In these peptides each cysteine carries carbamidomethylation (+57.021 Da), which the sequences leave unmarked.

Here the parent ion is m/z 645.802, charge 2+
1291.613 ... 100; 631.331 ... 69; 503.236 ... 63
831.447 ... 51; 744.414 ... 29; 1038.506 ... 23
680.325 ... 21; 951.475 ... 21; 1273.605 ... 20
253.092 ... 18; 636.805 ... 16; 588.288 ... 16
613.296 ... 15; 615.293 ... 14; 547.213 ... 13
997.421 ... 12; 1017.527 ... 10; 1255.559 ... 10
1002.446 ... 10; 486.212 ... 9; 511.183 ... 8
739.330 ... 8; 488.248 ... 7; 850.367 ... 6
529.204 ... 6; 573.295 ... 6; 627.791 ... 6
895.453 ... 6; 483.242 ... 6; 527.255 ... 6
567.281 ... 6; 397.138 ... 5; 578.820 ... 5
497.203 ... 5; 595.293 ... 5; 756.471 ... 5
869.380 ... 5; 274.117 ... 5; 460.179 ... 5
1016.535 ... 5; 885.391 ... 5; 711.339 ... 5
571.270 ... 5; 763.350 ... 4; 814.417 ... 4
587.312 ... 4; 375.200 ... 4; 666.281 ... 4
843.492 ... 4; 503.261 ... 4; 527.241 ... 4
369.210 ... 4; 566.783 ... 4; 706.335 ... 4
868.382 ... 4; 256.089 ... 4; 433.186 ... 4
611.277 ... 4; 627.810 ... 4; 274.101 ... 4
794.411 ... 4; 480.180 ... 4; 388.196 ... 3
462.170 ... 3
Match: DHSGTLGAEEFK
Estimated confidence: near certain, 99%
Modified residues: none | Molecular formula: C55H83N15O21 | Calculated mass: 1289.5888 Da | Cleavages seen: 7 of 11 | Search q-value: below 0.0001 | Precursor neutral mass: 1289.589 Da | Order not shown by the fragments: G4-L6, G7-A8, F11-K12
Marked peaks:
253.092 b2
388.196 y7-H2O++
480.180 b5-H2O
588.288 y11++
611.277 b6
680.325 y6
711.339 a8
739.330 b8
850.367 b9-H2O
868.382 b9
951.475 y9
997.421 b10
1038.506 y10
Another precursor seems to contribute: TGDWSIKPACR, charge 2, m/z 645.82; its peaks: b3 274.101, b4 460.179, y4 503.236, b5 547.213, y5 631.331, y6 744.414, y7 831.447, y8 1017.527

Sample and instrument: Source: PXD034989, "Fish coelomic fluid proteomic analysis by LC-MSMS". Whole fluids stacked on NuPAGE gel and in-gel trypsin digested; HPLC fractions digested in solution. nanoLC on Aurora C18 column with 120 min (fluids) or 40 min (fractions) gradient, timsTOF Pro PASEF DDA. The protease here was trypsin. Spectra were acquired on timsTOF Pro.